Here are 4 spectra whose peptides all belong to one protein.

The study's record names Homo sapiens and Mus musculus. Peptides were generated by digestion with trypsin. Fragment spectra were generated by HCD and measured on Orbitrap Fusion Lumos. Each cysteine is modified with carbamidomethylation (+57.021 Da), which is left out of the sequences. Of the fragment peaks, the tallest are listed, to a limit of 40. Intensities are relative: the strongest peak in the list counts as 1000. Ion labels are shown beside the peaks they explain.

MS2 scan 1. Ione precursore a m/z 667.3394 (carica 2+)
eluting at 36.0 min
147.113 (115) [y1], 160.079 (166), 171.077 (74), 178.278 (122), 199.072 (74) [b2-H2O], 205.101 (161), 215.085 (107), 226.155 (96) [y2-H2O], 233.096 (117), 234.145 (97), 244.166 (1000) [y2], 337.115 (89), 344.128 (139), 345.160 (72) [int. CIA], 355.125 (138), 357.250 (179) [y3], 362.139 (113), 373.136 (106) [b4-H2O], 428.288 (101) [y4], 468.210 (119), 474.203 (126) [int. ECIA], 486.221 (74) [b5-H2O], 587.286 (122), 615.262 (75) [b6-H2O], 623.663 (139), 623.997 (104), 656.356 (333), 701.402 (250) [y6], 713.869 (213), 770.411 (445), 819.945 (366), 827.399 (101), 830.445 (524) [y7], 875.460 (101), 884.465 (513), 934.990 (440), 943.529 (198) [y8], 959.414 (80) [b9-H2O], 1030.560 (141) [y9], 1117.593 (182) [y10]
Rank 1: ESSSLECIAIPK - confident

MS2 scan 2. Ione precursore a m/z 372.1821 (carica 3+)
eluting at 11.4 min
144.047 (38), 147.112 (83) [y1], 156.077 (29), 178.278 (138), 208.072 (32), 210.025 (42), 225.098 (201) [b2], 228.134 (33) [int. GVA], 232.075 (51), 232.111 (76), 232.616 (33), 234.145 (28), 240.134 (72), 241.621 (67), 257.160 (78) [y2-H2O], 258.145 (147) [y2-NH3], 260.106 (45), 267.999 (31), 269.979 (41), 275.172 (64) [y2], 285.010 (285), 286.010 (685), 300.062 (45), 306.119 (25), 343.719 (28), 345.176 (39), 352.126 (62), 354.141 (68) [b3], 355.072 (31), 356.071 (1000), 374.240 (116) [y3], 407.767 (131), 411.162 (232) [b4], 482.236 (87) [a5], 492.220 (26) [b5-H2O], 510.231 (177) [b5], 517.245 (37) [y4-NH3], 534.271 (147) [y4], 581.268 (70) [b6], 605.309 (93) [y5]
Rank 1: SHEGVACVQK - confident

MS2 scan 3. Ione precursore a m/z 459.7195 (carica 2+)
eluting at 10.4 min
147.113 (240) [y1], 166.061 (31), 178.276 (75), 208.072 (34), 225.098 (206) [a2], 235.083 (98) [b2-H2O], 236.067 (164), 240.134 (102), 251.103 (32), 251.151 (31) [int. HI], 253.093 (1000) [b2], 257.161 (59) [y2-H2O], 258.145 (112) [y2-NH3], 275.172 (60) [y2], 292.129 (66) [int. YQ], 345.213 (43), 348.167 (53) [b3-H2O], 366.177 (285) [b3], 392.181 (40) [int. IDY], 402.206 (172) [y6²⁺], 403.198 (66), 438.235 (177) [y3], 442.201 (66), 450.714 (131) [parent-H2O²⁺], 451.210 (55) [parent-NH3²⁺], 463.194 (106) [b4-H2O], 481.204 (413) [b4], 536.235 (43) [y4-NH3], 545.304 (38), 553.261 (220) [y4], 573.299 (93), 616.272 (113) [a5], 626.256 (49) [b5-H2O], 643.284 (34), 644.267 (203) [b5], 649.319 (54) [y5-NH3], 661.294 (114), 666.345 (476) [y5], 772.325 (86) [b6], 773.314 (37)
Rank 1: DHIDYQK - confident

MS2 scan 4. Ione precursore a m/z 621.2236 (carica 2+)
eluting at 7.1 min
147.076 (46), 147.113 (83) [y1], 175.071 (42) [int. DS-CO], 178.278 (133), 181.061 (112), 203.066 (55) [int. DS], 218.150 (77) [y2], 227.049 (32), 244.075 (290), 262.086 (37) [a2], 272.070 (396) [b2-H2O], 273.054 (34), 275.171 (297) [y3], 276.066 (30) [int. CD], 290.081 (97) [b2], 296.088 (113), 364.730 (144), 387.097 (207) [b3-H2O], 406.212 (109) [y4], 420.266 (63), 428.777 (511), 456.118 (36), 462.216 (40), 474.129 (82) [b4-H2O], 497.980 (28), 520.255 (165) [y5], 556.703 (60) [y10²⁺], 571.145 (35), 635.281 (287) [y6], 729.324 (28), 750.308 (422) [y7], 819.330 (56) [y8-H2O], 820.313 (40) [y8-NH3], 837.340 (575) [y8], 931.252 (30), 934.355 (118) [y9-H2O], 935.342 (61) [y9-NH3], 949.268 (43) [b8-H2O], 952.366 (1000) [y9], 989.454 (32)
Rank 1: ECDSDDNMGAK - confident

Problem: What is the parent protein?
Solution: E3 SUMO-protein ligase ZNF451 (ZNF451, Q9Y4E5, Homo sapiens).

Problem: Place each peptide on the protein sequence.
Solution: DHIDYQK (69-75), ESSSLECIAIPK (435-446), SHEGVACVQK (455-464), ECDSDDNMGAK (1024-1034).

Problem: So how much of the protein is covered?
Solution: 40 of 1061 residues, which is 4%.